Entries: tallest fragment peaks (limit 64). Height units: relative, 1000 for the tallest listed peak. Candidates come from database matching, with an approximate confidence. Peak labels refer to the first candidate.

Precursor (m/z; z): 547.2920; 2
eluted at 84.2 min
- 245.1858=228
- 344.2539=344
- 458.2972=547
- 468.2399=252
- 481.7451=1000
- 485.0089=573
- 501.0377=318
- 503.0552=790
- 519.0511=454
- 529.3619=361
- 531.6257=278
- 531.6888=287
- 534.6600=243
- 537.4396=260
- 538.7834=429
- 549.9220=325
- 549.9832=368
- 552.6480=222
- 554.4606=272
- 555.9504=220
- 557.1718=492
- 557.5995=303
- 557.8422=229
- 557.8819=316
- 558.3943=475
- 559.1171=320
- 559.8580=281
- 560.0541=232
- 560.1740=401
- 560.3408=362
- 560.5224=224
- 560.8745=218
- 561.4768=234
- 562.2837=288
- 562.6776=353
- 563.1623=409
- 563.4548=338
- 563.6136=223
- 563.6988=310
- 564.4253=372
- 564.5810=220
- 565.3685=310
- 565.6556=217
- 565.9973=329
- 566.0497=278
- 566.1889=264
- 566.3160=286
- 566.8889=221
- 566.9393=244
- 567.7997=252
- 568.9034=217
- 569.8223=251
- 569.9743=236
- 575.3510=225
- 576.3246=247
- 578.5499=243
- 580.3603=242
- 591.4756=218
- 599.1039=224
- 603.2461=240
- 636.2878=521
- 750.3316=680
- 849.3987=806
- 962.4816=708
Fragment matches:
245.1858: y(2)
344.2539: y(3)
458.2972: y(4)
538.7834: precursor-NH3(2+)
636.2878: b(5)
750.3316: b(6)
849.3987: b(7)
962.4816: b(8)
Rank 1: YEETLNVLL 95%
Modifications: none
Formula: C50H80N10O17
Mass error: -0.8 ppm
Backbone bonds with an ion: 4 of 8
Source protein: BTB/POZ domain-containing adapter for CUL3-mediated RhoA degradation protein 2 (TNFAIP1, Q13829)
Protein's organism: Homo sapiens
Stretches of unproven order: Y1-L5

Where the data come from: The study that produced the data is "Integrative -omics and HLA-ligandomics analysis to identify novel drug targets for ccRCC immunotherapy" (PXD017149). The biological source of the sample is Homo sapiens. Recorded for this sample: material: tumor tissue; clinical group: clear cell renal cell carcinoma; extract: HLA class I peptides (W6/32 immunoprecipitation). Data were acquired on peptides that had not been treated with a protease. Mass spectrometer: LTQ Orbitrap. Fragmentation method: CID.